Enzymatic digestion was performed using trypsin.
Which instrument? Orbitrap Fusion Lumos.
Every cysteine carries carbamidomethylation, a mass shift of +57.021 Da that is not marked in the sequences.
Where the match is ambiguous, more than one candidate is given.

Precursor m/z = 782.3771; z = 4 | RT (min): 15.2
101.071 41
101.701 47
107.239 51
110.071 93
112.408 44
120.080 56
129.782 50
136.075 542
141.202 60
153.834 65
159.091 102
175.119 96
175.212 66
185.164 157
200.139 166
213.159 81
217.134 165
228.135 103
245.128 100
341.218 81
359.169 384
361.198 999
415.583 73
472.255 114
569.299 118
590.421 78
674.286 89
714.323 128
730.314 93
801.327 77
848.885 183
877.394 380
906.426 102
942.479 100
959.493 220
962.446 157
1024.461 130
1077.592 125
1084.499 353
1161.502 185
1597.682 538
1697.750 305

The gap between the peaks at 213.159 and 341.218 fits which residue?
The step is 128.059; glutamine (Q) has residue mass 128.059 and matches it.

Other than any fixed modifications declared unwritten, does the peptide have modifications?
Nope.

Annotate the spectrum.
175.12: y1, 361.20: y2, 714.32: y5, 877.39: y6, 1024.46: y7, 674.29: y10 2+, 1597.68: y12, 848.89: y13 2+, 962.45: y15 2+, 1084.50: y17 2+, 213.16: b2, 341.22: b3, 569.30: b5, 959.49: b8, 942.48: b8-NH3, 185.16: a2, 200.14: int. NL-CO, 217.13: int. PF-CO, 228.14: int. NL, 245.13: int. PF, 359.17: int. PFN, 472.26: int. PFNI, 101.07: imm Q, 110.07: imm H, 120.08: imm F, 136.08: imm Y, 159.09: imm W

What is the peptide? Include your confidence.
VIQNNLNYPFNIVSYADHFYHTDWR [99%]

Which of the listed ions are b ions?
b2, b3, b5 and b8.

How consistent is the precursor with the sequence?
Error +0.3 ppm vs. calculated m/z 782.3769.